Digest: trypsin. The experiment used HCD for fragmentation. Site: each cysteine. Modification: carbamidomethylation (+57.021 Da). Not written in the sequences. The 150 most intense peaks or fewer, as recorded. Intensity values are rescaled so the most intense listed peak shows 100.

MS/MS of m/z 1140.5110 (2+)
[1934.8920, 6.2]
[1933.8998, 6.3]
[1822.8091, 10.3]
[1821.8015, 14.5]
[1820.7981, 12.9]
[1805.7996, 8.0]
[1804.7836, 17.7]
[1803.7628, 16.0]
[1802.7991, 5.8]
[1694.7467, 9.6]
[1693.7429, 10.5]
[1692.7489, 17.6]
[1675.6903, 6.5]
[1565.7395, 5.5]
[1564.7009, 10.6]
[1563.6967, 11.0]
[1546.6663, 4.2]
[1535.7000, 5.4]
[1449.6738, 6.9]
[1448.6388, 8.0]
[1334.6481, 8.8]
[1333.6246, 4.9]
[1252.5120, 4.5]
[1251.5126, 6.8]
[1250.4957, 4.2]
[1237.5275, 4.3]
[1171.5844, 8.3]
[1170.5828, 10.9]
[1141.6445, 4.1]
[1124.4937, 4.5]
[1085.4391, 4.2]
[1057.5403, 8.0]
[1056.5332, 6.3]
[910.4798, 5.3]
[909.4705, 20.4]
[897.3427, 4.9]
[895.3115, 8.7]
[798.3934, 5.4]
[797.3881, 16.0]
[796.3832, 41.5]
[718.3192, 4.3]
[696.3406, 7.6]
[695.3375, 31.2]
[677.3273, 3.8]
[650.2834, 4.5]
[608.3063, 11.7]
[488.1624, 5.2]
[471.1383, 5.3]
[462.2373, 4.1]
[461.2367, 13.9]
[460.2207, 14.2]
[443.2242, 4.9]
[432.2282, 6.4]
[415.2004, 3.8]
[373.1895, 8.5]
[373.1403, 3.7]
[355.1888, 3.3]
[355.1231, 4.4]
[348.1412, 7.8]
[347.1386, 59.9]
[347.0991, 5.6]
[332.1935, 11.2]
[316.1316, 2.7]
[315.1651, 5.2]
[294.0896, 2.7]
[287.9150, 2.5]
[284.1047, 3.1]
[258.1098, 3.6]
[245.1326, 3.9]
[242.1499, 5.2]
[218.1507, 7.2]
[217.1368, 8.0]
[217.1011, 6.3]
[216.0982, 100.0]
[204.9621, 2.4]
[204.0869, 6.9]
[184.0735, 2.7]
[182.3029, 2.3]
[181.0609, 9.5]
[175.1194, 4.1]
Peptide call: SQMIQEDDYNFITSFENAK
Probability: 99%
Modifications: none | Explained intensity: 75% | Cleavages seen: 14 of 18 | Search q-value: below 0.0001
Assigned peaks:
- b2, 216.0982
- b2 isotope, 217.1011
- internal MI-CO, 217.1368
- y2, 218.1507
- internal IQ, 242.1499
- internal MI, 245.1326
- internal QE, 258.1098
- y3-NH3, 315.1651
- y3, 332.1935
- b3, 347.1386
- b3 isotope, 348.1412
- internal QMI, 373.1895
- a4, 432.2282
- y4-H2O, 443.2242
- b4, 460.2207
- y4, 461.2367
- y4 isotope, 462.2373
- internal QEDD, 488.1624
- y5, 608.3063
- y6-H2O, 677.3273
- y6, 695.3375
- y6 isotope, 696.3406
- y7, 796.3832
- y7 isotope, 797.3881
- y7 2nd isotope, 798.3934
- y8, 909.4705
- y8 isotope, 910.4798
- y9, 1056.5332
- y9 isotope, 1057.5403
- y10, 1170.5828
- y10 isotope, 1171.5844
- y13-NH3, 1546.6663
- y13, 1563.6967
- y13 isotope, 1564.7009
- y14, 1692.7489
- y14 isotope, 1693.7429
- y14 2nd isotope, 1694.7467
- y15-H2O, 1802.7991
- y15-NH3, 1803.7628
- y15, 1820.7981
- y15 isotope, 1821.8015
- y15 2nd isotope, 1822.8091
- y16, 1933.8998
- y16 isotope, 1934.8920